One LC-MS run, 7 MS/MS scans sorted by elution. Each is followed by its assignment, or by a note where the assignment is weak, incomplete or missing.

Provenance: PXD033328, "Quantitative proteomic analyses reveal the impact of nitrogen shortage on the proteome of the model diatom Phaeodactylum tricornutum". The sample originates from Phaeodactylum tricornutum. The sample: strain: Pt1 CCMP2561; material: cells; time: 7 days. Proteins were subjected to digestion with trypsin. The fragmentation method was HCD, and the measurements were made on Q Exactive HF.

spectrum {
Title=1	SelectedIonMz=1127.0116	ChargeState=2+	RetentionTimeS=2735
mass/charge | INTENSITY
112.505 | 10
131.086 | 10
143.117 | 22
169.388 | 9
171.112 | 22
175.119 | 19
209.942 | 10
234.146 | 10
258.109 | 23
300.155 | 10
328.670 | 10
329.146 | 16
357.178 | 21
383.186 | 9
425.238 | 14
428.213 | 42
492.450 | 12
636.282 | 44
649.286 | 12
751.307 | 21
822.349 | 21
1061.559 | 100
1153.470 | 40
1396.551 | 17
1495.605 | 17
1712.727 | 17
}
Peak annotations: 234.146 y(2); 636.282 y(6); 751.307 y(7); 822.349 y(8); 1153.470 y(11); 1396.551 y(13); 171.112 b(2); 357.178 b(4); 428.213 b(5); 143.117 a(2); 258.109 internal ADA; 300.155 internal DAL
Candidate peptides:
1. AVADALSEVNETTEADGSEESK picked at isotope +1 - 0.90
Modifications: none | Calculated mass: 2250.9976 Da | Backbone bonds with an ion: 9 of 21 | Neutral mass: 2252.009 Da (M+1 peak)

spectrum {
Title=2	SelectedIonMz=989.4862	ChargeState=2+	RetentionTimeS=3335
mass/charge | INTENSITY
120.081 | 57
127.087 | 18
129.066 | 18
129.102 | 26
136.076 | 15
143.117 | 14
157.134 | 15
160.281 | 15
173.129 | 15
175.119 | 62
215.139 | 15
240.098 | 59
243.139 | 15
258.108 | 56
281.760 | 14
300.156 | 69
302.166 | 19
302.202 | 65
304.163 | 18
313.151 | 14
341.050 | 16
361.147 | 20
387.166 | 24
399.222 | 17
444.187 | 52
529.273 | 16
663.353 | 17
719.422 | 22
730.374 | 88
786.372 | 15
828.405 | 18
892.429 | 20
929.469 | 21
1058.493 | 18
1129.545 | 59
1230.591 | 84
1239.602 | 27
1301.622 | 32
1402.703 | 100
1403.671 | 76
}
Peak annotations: 175.119 y(1); 304.163 y(2); 730.374 y(6); 929.469 y(8); 1058.493 y(9); 1129.545 y(10); 1230.591 y(11); 1301.622 y(12); 1402.703 y(13); 258.108 b(2); 240.098 b(2)-H2O; 387.166 b(3)-H2O; 444.187 b(4)-H2O; 215.139 internal IT; 313.151 internal QPS; 120.081 imm(F)
Candidate peptides:
1. EQFGITATAEAQPSLEER picked at isotope +1 - 0.99
Modifications: none | Calculated mass: 1975.9487 Da | Backbone bonds with an ion: 10 of 17 | Neutral mass: 1976.958 Da (M+1 peak)

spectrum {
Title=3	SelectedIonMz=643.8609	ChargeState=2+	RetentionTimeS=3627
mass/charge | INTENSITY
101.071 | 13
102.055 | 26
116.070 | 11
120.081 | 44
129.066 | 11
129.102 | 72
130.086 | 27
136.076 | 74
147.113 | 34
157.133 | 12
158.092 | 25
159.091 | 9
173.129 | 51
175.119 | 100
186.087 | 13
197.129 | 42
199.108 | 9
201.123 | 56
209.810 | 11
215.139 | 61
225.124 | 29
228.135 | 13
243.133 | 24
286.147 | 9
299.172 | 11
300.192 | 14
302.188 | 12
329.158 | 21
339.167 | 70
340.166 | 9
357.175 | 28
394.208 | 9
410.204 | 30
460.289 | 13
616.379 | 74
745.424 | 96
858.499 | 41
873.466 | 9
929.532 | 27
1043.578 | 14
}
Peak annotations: 175.119 y(1); 460.289 y(4); 616.379 y(6); 745.424 y(7); 858.499 y(8); 929.532 y(9); 1043.578 y(10); 243.133 b(2); 357.175 b(3); 158.092 y(1)-NH3; 225.124 b(2)-H2O; 339.167 b(3)-H2O; 410.204 b(4)-H2O; 102.055 a(1); 215.139 a(2); 173.129 internal VT-CO; 186.087 internal NA; 201.123 internal VT; 228.135 internal LN; 299.172 internal LNA
Candidate peptides:
1. ELNAIEGVTAIR picked at isotope +1 - 0.99
Modifications: none | Calculated mass: 1284.7038 Da | Backbone bonds with an ion: 7 of 11 | Neutral mass: 1285.707 Da (M+1 peak)

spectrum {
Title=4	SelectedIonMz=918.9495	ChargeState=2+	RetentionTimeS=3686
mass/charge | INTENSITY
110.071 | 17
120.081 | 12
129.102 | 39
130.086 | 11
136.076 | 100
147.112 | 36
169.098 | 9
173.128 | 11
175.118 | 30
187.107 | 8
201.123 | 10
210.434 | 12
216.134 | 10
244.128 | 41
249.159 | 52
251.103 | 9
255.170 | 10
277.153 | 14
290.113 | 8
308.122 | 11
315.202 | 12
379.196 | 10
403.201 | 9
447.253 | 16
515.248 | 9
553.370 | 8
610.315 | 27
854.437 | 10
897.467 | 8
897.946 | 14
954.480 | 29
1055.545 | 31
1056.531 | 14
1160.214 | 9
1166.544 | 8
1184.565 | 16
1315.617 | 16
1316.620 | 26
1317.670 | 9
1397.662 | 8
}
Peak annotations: 147.112 y(1); 447.253 y(4); 610.315 y(5); 897.467 y(8); 954.480 y(9); 1055.545 y(10); 1184.565 y(11); 1315.617 y(12); 277.153 b(2); 129.102 y(1)-H2O; 130.086 y(1)-NH3; 315.202 y(3)-H2O; 1166.544 y(11)-H2O; 1397.662 y(13)-NH3; 403.201 b(4)-H2O; 249.159 a(2); 169.098 internal SV-H2O; 187.107 internal SV; 244.128 internal SGV; 251.103 internal YS; 290.113 internal YSG-H2O; 308.122 internal YSG; 136.076 imm(Y); 1316.620 y(12)+i
Candidate peptides:
1. IYSGVMETGTSVYNSVK picked at isotope +2 - 0.99
Modifications: none | Calculated mass: 1833.8819 Da | Backbone bonds with an ion: 9 of 16 | Neutral mass: 1835.884 Da (M+2 peak)

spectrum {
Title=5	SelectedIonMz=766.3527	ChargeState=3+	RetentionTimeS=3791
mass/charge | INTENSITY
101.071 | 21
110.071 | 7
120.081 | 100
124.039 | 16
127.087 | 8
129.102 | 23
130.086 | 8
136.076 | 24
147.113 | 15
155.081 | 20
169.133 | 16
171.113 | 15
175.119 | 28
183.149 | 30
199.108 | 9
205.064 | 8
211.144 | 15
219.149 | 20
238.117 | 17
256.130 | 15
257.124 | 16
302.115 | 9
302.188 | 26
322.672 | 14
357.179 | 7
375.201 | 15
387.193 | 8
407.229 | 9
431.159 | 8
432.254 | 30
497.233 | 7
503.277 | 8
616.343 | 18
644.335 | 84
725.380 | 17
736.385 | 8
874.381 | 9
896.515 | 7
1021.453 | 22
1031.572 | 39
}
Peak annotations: 175.119 y(1); 432.254 y(3); 644.335 y(5); 322.672 y(5)²⁺; 874.381 y(7); 1021.453 y(8); 199.108 b(2); 256.130 b(3); 357.179 b(4); 725.380 b(8); 238.117 b(3)-H2O; 497.233 b(6)-H2O; 171.113 a(2); 127.087 internal PG-CO; 155.081 internal PG; 183.149 internal PI-CO; 211.144 internal PI; 120.081 imm(F)
Candidate peptides:
1. TPGTSAPIFSADEFDDPDKER picked at isotope +2 - 0.90
Modifications: none | Calculated mass: 2294.0339 Da | Backbone bonds with an ion: 9 of 20 | Neutral mass: 2296.036 Da (M+2 peak)

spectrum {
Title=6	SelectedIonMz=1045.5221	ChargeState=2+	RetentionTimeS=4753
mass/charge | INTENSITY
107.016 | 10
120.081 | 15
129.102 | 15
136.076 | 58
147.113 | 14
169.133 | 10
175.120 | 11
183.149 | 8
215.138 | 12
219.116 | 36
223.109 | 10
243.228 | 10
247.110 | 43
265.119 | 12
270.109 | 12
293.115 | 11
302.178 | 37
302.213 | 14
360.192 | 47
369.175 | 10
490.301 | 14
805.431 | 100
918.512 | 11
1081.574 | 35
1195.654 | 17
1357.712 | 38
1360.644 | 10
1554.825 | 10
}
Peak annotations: 175.120 y(1); 805.431 y(7); 918.512 y(8); 1081.574 y(9); 1357.712 y(11); 293.115 b(2); 265.119 a(2); 360.192 internal PVY; 136.076 imm(Y)
Candidate peptides:
1. EYENPVYIYLPPHGELR picked at isotope +1 - 0.90
Modifications: none | Calculated mass: 2088.0316 Da | Backbone bonds with an ion: 6 of 16 | Neutral mass: 2089.030 Da (M+1 peak)

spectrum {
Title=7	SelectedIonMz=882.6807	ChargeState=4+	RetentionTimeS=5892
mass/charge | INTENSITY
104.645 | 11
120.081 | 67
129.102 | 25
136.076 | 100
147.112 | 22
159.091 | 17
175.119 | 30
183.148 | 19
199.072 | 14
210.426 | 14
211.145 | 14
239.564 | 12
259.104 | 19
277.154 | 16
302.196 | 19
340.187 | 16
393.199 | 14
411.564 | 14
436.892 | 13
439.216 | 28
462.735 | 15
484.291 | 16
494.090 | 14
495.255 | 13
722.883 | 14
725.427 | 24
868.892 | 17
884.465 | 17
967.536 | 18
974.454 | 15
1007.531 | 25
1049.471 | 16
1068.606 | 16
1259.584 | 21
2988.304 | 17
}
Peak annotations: 147.112 y(1); 484.291 y(4); 725.427 y(6); 1068.606 y(9); 1049.471 b(9); 1259.584 b(11); 129.102 y(1)-H2O; 136.076 imm(Y)
Candidate peptides:
1. VDLDDGRDYPIYIGTGYSEEQATEILQSHIK picked at isotope +2 - 0.55
Neutral mass: 3526.694 Da (M+2 peak)